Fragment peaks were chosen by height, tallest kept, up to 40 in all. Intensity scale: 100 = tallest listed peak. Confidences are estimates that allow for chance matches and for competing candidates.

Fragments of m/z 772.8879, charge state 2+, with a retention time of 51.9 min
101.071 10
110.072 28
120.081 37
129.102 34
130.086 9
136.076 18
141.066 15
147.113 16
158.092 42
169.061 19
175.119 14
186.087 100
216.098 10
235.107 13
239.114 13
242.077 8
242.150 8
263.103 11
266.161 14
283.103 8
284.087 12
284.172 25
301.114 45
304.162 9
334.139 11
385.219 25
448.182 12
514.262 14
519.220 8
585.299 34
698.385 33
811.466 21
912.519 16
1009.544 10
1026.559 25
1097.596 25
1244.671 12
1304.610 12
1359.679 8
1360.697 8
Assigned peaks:
- 110.072: H immonium
- 120.081: F immonium
- 129.102: y1-H2O
- 130.086: y1-NH3
- 147.113: y1
- 158.092: a2
- 169.061: b2-NH3
- 186.087: b2
- 216.098: int(NT)
- 235.107: int(DF-CO)
- 239.114: int(TH)
- 263.103: int(DF)
- 266.161: y2-H2O
- 283.103: b3-H2O
- 284.087: b3-NH3
- 284.172: y2
- 301.114: b3
- 334.139: int(ADF)
- 385.219: y3
- 448.182: b4
- 514.262: y4
- 519.220: b5
- 585.299: y5
- 698.385: y6
- 811.466: y7
- 912.519: y8
- 1026.559: y9
- 1097.596: y10
- 1244.671: y11
- 1359.679: y12
Peptide call: NADFANTIIAETHK (0.99)
Formula: C67H105N19O23 | Mass error: -1.2 ppm | Matched intensity: 86% | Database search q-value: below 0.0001 | Measured neutral mass: 1543.761 Da | Order taken from the database: N1-A2

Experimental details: The material is from Drosophila melanogaster. Proteolysis was carried out with trypsin. Run on Q Exactive, fragmented with HCD.